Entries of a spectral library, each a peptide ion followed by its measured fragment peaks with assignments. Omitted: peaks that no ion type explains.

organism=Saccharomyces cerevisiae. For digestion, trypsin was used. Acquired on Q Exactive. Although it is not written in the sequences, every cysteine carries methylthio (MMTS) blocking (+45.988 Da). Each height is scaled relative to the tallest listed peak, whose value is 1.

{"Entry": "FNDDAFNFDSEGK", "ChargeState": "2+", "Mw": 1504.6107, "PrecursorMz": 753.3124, "masses": [120.0807, 129.1022, 147.1122, 204.1343, 230.0767, 234.1225, 245.0909, 262.1176, 315.1671, 345.1043, 360.1172, 377.1448, 402.1997, 416.1404, 420.2057, 475.1447, 492.1695, 535.2323, 546.1833, 682.3005, 796.3439, 943.4078, 1014.4526, 1129.4705, 1244.5002], "heights": [1.000, 0.105, 0.090, 0.169, 0.092, 0.048, 0.141, 0.248, 0.043, 0.038, 0.034, 0.142, 0.030, 0.029, 0.201, 0.093, 0.033, 0.165, 0.042, 0.197, 0.346, 0.286, 0.197, 0.121, 0.195], "label": ["imm. F", "y_1-18", "y_1", "y_2", "int. ND", "a_2", "b_2-17", "b_2", "y_3-18", "int. NDD", "b_3-17", "b_3", "y_4-18", "int. NDDA", "y_4", "b_4-17", "b_4", "y_5", "b_5-17", "y_6", "y_7", "y_8", "y_9", "y_10", "y_11"]}
Probability: 99%

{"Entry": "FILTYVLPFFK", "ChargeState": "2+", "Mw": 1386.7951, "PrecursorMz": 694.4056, "masses": [120.0804, 129.1017, 130.0858, 136.0754, 147.1119, 187.1431, 199.1789, 215.1372, 227.1738, 233.1637, 245.1264, 261.1589, 265.1167, 294.1807, 310.2122, 358.2087, 360.1888, 364.1857, 378.2011, 392.1960, 457.2790, 477.2706, 538.3000, 651.3812, 750.4508, 913.5095, 1014.5579, 1127.6445], "heights": [0.674, 0.112, 0.028, 0.155, 0.082, 0.098, 0.082, 0.080, 0.033, 1.000, 0.120, 0.437, 0.041, 0.166, 0.033, 0.029, 0.085, 0.045, 0.045, 0.045, 0.027, 0.092, 0.814, 0.188, 0.140, 0.173, 0.199, 0.185], "label": ["imm. F", "y_1-18", "y_1-17", "imm. Y", "y_1", "int. LT-28", "int. IL-28", "int. LT", "int. IL", "a_2", "int. PF", "b_2", "int. TY", "y_2", "int. VLP", "int. LPF", "int. LTY-18", "int. TYV", "int. LTY", "int. PFF", "b_4-18", "int. LTYV", "y_4", "y_5", "y_6", "y_7", "y_8", "y_9"]}
Probability: 99%